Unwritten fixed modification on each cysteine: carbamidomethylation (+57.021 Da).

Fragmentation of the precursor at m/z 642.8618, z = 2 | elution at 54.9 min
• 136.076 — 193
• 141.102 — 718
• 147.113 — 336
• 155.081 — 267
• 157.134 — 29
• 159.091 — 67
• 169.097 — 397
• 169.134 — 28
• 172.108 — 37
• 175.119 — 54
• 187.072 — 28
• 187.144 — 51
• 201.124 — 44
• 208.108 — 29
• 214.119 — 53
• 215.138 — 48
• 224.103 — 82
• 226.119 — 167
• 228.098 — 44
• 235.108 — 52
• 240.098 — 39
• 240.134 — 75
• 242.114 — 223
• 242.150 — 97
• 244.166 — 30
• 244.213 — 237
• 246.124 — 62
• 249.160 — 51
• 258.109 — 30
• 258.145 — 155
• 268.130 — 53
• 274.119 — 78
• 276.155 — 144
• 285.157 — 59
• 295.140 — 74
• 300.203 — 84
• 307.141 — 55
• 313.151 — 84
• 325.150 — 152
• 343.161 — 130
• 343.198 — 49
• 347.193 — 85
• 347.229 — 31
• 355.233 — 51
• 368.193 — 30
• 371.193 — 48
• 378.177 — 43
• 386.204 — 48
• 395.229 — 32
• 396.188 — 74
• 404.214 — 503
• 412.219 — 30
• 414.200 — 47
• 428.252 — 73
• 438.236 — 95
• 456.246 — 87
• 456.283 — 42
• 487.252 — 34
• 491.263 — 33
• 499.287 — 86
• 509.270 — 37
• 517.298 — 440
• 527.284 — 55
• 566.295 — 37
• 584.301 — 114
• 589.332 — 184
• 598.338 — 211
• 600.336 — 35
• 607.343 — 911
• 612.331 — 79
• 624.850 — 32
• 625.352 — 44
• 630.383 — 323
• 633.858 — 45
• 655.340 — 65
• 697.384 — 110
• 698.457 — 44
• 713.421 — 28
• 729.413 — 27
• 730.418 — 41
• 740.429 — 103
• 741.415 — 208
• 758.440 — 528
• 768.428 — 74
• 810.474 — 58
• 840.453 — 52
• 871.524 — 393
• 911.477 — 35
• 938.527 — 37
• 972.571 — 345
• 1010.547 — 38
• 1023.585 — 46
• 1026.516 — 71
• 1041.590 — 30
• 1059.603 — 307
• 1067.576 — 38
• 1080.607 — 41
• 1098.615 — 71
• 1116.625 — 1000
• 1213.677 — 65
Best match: APGSTIQILGAEK, high, 99%
Calculated mass: 1283.7085 Da | Mass error: +0.4 ppm | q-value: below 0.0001 | From protein: SnoRNA binding protein, putative (EHI_183900, C4MAW3) | Protein positions: 313-325 | Neutral mass: 1283.709 Da | Order taken from the database: none
Identified fragments: 141.102 [a(2)] | 147.113 [y(1)] | 155.081 [internal PG] | 169.097 [b(2)] | 187.144 [internal TI-CO] | 208.108 [b(3)-H2O] | 215.138 [internal TI] | 224.103 [internal PGS-H2O] | 226.119 [b(3)] | 240.098 [internal GAE-H2O] | 242.114 [internal PGS] | 242.150 [internal IQ] | 258.109 [internal GAE] | 258.145 [y(2)-H2O] | 276.155 [y(2)] | 285.157 [a(4)] | 295.140 [b(4)-H2O] | 313.151 [b(4)] | 343.161 [internal PGST] | 343.198 [internal TIQ] | 347.193 [y(3)] | 355.233 [internal IQI] | 371.193 [internal LGAE] | 386.204 [y(4)-H2O] | 396.188 [b(5)-H2O] | 404.214 [y(4)] | 414.200 [b(5)] | 456.246 [internal PGSTI] | 456.283 [internal TIQI] | 499.287 [y(5)-H2O] | 509.270 [b(6)-H2O] | 517.298 [y(5)] | 527.284 [b(6)] | 584.301 [internal PGSTIQ] | 598.338 [y(12)-H2O++] | 607.343 [y(12)++] | 630.383 [y(6)] | 633.858 [prec-H2O++] | 655.340 [b(7)] | 740.429 [y(7)-H2O] | 741.415 [y(7)-NH3] | 758.440 [y(7)] | 768.428 [b(8)] | 871.524 [y(8)] | 938.527 [b(10)] | 972.571 [y(9)] | 1041.590 [y(10)-H2O] | 1059.603 [y(10)] | 1098.615 [y(11)-H2O] | 1116.625 [y(11)] | 1213.677 [y(12)]

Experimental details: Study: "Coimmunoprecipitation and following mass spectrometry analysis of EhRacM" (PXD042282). Organism: Entamoeba histolytica HM-1:IMSS. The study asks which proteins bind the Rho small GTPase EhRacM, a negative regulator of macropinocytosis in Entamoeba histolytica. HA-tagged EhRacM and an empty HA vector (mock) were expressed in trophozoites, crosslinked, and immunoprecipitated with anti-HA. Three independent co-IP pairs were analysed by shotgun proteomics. Recorded for this sample: strain: HM-1:IMSS; material: trophozoites; genotype: HA-EhRacM overexpression; treatment: DSP crosslinking; medium: BIS medium; extract: anti-HA co-immunoprecipitation eluate. The digesting enzyme was trypsin. The measurements were made on Orbitrap Fusion Lumos.